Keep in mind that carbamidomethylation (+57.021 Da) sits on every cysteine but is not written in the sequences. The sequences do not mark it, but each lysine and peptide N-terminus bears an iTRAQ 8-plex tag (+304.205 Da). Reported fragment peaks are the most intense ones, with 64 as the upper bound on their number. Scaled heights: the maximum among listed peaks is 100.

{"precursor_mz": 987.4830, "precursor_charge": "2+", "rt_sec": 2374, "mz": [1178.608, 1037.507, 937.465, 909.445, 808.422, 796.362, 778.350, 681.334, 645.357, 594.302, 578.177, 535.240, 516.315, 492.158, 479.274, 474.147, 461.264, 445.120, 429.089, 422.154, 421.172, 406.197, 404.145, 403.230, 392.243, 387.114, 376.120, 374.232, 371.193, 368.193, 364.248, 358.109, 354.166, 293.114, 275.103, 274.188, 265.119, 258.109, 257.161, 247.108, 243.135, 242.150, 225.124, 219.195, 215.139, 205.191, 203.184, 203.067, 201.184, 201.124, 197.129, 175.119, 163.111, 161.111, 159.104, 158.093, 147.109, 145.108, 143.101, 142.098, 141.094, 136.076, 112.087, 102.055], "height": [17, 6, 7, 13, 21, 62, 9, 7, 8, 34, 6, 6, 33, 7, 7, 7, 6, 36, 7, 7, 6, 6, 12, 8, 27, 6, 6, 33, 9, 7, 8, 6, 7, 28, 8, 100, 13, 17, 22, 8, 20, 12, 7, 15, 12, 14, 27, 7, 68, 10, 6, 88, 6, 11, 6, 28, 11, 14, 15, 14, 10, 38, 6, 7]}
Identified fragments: imm E 102.055; imm R-NH3 112.087; imm Y 136.076; y(1)-NH3+ 158.093; y(1)+ 175.119; int SD 203.067; int EL-CO 215.139; int EL-H2O 225.124; int LQ 242.150; int EL 243.135; y(2)-NH3+ 257.161; int QE 258.109; int EY-CO 265.119; y(2)+ 274.188; int EY-H2O 275.103; int EY 293.114; a(1)+ 364.248; int LQE 371.193; b(1)+ 392.243; y(3)+ 403.230; int EYE-H2O 404.145; int YEL 406.197; int QEY 421.172; int EYE 422.154; b(2)-H2O+ 461.264; b(2)+ 479.274; y(4)+ 516.315; int EYEL 535.240; b(3)+ 594.302; y(5)+ 645.357; b(4)+ 681.334; b(5)-H2O+ 778.350; b(5)+ 796.362; y(6)+ 808.422; b(6)+ 909.445; y(7)+ 937.465; b(7)+ 1037.507; y(9)+ 1178.608
Peptide: SSDSDLQEYELEVR
Assignment confidence: almost certain, 99%
Other possibilities: none close
PTMs: only the fixed ones | Precursor mass error: -0.9 ppm | Bonds covered: 13 of 13 | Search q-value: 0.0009 | Observed mass: 1972.951 Da | Residues the ladder does not order: none

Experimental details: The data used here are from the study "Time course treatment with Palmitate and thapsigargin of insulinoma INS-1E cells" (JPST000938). Sampled organism(s): Rattus rattus. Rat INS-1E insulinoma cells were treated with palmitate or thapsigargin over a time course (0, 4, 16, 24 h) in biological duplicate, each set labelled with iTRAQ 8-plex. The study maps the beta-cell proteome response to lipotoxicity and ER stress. Sample details: material: INS-1E insulinoma cells; strain: INS-1E. The digestion used trypsin. Mass spectrometer LTQ Orbitrap Velos, fragmentation HCD.